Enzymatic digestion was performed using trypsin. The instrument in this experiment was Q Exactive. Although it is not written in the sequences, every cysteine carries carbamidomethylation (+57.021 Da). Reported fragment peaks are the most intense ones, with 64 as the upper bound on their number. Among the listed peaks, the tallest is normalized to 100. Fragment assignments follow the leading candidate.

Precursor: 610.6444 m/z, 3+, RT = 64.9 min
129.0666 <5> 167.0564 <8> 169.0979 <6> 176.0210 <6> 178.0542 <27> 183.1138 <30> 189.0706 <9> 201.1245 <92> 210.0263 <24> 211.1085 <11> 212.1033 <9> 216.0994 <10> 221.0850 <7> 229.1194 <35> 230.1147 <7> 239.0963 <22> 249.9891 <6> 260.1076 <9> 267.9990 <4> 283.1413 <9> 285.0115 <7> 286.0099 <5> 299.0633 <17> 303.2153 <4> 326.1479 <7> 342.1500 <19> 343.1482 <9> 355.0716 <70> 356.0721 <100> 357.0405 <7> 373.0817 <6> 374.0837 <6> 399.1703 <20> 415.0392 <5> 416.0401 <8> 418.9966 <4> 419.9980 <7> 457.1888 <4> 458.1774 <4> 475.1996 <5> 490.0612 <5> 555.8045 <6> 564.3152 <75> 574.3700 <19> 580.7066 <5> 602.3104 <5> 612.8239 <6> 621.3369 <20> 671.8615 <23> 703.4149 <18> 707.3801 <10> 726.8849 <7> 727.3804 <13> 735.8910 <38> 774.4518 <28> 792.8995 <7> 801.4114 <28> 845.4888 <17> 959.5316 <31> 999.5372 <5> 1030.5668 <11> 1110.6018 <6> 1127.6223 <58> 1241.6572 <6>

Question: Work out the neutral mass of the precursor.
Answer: It comes to 1828.911 Da, via (m/z − 1.00728) × 3.

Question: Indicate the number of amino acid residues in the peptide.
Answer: The peptide has 18 residues.

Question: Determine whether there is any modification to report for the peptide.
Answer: No modifications to list.

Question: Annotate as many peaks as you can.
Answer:
m/z 201.1245: a2
m/z 564.3152: y11²⁺
m/z 1127.6223: y11
m/z 735.8910: y15²⁺
m/z 229.1194: b2
m/z 959.5316: y9
m/z 774.4518: y7
m/z 801.4114: y16²⁺
m/z 671.8615: y13²⁺
m/z 621.3369: y12²⁺
m/z 399.1703: b4-H2O
m/z 574.3700: y5
m/z 342.1500: b3-H2O
m/z 703.4149: y6
m/z 845.4888: y8
m/z 727.3804: y15-NH3²⁺
m/z 1030.5668: y10
m/z 211.1085: b2-H2O
m/z 707.3801: y14²⁺
m/z 216.0994: internal TN
m/z 260.1076: internal MGA
m/z 189.0706: internal MG
m/z 283.1413: internal NPA
m/z 212.1033: internal NP
m/z 230.1147: internal GAT
m/z 792.8995: y16-NH3²⁺
m/z 726.8849: y15-H2O²⁺
m/z 555.8045: y11-NH3²⁺
m/z 1241.6572: y12
m/z 612.8239: y12-NH3²⁺
m/z 1110.6018: y11-NH3
m/z 169.0979: internal PA
m/z 129.0666: internal GA
m/z 303.2153: y2

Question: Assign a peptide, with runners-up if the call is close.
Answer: EVMGATNPANAAEGTIRK [confident]

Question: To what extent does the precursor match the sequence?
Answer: Calc. m/z 610.6440, error +0.7 ppm.

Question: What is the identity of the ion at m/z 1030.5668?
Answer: m/z 1030.5668 is labelled y10, which refers to the last 10 residues (ANAAEGTIRK), charge 1+.

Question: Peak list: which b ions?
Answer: b2.